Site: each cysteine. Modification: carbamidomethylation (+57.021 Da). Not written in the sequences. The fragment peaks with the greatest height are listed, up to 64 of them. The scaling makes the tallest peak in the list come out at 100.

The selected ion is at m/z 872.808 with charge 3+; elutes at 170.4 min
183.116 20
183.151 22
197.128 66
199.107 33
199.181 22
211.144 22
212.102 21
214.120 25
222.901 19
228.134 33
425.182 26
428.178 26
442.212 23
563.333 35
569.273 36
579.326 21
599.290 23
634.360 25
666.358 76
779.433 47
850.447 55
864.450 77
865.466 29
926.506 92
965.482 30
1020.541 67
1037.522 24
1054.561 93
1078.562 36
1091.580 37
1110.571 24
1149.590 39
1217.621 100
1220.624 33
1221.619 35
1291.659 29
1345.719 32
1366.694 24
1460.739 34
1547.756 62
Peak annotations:
563.333 → y4
634.360 → y5
864.450 → y7
1020.541 → y9
1091.580 → y10
1220.624 → y11
1221.619 → y11 isotope
1291.659 → y12
Assignment: STSLLGNVLAAQVAAEAGVTEAIQFR
Match probability: 90%
Elemental formula: C114H190N32O38 | Calculated monoisotopic mass: 2615.3919 Da | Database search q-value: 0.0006 | Protein: D-amino-acid transaminase, aminotransferase class IV ( D-alanine transaminase) (dat, Q1LL48) | Location: 149-174 | Species: Cupriavidus metallidurans | Residues whose order the peaks leave open: S1-A14, G18-V19, T20-E21, I23-R26

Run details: organism=Cupriavidus metallidurans CH34. The digest was prepared with trypsin. The fragmentation method was HCD, and the measurements were made on Orbitrap Exploris 480.